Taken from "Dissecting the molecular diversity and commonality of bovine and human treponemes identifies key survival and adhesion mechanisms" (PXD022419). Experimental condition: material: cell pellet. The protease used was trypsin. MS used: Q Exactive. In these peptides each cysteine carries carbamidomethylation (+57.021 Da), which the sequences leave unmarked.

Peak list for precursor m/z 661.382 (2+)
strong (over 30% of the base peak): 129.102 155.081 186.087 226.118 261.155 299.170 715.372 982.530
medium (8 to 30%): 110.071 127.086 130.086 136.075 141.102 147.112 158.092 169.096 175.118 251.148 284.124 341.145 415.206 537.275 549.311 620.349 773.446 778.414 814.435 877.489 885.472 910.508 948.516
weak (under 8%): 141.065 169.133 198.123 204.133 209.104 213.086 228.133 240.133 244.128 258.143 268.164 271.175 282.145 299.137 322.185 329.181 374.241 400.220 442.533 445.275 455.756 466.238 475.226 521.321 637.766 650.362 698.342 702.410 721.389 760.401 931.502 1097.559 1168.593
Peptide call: NALLHATGVAINK
How sure: 0.99
PTMs: none; Molecular formula: C58H100N18O17; Calculated monoisotopic mass: 1320.7514 Da; Share of listed intensity explained: 41%; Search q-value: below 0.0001; From protein: Aldehyde oxidase/xanthine dehydrogenase a/b hammerhead domain-containing protein (HMPREF9195_01260, A0AA87TGM8); Location: 731-743; Observed mass: 1320.749 Da
Assignments:
ion	m/z
immonium H	110.071
y1-H2O	129.102
y1-NH3	130.086
y1	147.112
a2	158.092
b2	186.087
internal GVA	228.133
internal TGV-H2O	240.133
y2-NH3	244.128
internal TGV	258.143
y2	261.155
a3	271.175
b3-NH3	282.145
b3	299.170
internal LHA	322.185
internal ATGV	329.181
y3	374.241
y4	445.275
y9++	455.756
b5	549.311
b6	620.349
y7	702.410
b7	721.389
b8-H2O	760.401
y8	773.446
b8	778.414
b9	877.489
y9	910.508
b10-NH3	931.502
b10	948.516
Further peaks fit a co-eluting peptide: GPADPAVPSNIER (2+, m/z 661.84): b2 155.081, y1 175.118, b3 226.118, b4 341.145, y6 715.372, y7 814.435, y8 885.472, y9 982.530, y10 1097.559, y11 1168.593